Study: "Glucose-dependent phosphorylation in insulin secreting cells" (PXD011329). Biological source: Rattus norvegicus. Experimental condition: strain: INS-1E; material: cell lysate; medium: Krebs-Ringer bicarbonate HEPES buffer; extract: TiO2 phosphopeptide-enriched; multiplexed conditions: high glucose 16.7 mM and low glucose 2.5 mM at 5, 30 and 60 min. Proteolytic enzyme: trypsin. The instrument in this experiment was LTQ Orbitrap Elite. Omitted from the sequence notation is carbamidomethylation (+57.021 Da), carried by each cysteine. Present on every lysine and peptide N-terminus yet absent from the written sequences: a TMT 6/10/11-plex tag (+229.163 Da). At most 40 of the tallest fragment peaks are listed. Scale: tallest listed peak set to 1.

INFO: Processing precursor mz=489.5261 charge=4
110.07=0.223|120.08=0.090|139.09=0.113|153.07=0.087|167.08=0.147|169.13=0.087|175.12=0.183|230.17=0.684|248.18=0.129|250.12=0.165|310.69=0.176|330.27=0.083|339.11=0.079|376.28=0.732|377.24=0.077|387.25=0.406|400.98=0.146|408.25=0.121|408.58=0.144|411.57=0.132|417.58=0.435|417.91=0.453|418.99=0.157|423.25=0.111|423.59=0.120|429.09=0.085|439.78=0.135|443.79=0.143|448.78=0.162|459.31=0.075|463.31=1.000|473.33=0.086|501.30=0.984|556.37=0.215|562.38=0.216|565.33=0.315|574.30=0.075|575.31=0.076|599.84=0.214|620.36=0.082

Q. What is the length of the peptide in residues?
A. 11 residues long.

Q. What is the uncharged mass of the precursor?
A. Taking the proton mass 1.00728 off the m/z and then multiplying by 4 gives 1954.075 Da.

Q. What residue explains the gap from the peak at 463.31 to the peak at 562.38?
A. A difference of 99.07 is observed; it matches valine (V), residue mass 99.07.

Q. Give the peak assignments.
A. 376.28 (y_1 +K), 463.31 (y_2 +S), 562.38 (y_3 +V), 387.25 (b_3^2+ +KAD), 443.79 (b_4^2+ +I), 501.30 (b_5^2+ +D), 565.33 (b_6^2+ +Q), 599.84 (b_7-H3PO4^2+), 230.17 (intact tag)

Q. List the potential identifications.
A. KADIDQS[+79.9663]PVSK - 0.99

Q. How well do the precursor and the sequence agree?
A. With a calculated m/z of 489.5259, the error comes to +0.4 ppm.

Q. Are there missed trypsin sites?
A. 1 missed, following K1.

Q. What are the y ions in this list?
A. y1, y2 and y3.

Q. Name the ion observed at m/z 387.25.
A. The peak at m/z 387.25 comes from b_3^2+, that is, the first 3 residues (KAD), charge 2+.